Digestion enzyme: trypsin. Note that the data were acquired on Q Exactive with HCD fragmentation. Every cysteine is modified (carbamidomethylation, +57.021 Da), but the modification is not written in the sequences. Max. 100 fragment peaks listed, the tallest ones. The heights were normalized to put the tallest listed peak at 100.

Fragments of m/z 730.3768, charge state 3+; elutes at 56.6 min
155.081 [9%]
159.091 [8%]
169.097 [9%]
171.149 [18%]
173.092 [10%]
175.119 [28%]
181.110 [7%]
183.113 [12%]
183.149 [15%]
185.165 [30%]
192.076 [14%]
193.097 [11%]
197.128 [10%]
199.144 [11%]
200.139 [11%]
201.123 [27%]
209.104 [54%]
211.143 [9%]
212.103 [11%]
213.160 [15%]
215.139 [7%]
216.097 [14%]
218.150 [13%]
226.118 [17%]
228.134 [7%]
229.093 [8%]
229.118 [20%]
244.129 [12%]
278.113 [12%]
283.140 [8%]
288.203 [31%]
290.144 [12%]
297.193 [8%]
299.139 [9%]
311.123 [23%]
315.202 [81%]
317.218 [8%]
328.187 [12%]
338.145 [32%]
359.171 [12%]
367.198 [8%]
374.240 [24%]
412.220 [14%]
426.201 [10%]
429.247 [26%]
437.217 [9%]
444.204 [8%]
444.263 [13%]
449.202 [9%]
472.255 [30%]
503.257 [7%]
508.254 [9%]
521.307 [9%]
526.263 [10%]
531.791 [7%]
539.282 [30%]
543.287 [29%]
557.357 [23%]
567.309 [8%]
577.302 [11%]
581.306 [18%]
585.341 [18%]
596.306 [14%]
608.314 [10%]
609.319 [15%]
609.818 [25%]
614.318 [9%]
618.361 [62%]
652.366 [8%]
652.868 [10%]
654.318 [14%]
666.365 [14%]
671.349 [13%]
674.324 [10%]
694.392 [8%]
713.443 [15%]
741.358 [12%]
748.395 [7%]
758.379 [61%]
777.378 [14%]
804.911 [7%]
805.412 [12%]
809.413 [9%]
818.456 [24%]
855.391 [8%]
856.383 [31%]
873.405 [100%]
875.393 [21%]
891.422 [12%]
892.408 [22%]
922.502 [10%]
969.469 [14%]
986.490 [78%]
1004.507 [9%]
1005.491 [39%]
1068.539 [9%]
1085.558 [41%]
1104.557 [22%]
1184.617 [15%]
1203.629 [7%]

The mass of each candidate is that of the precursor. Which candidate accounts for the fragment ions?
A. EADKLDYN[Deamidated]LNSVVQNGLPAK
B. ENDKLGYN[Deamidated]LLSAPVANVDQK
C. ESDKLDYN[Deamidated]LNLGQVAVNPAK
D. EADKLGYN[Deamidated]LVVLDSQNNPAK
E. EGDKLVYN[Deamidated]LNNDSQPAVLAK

Option D. Counting the matched b and y ions gives 4 for A, 1 for B, 4 for C, 17 for D and 4 for E.

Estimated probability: 0.98
Explained peaks: 873.405 y8+; 315.202 y3+; 986.490 y9+; 758.379 y7+; 1085.558 y10+; 1005.491 b9+; 856.383 y8-NH3+; 539.282 b5-H2O+; 185.165 internal-LV-CO; 543.287 y5+; 201.123 y2-NH3+; 429.247 y4+; 892.408 b8+; 1104.557 b10+; 229.118 internal-N[Deamidated]L; 171.149 internal-VV-CO; 1184.617 y11+; 213.160 internal-LV; 969.469 y9-NH3+; 216.097 internal-SQ; 412.220 y4-NH3+; 596.306 b6-H2O+; 777.378 b7+; 654.318 y6-NH3+; 218.150 y2+; 671.349 y6+; 328.187 internal-N[Deamidated]LV; 244.129 internal-DK; 741.358 y7-NH3+; 200.139 y2-H2O+; 212.103 internal-NP; 199.144 internal-VV; 173.092 a2+; 426.201 b4-H2O+; 526.263 y5-NH3+; 614.318 b6+; 449.202 internal-LGYN[Deamidated]; 1068.539 y10-NH3+; 169.097 internal-PA; 283.140 internal-NPA; 297.193 y3-H2O+; 444.204 b4+; 855.391 y8-H2O+; 229.093 internal-NN; 1203.629 b11+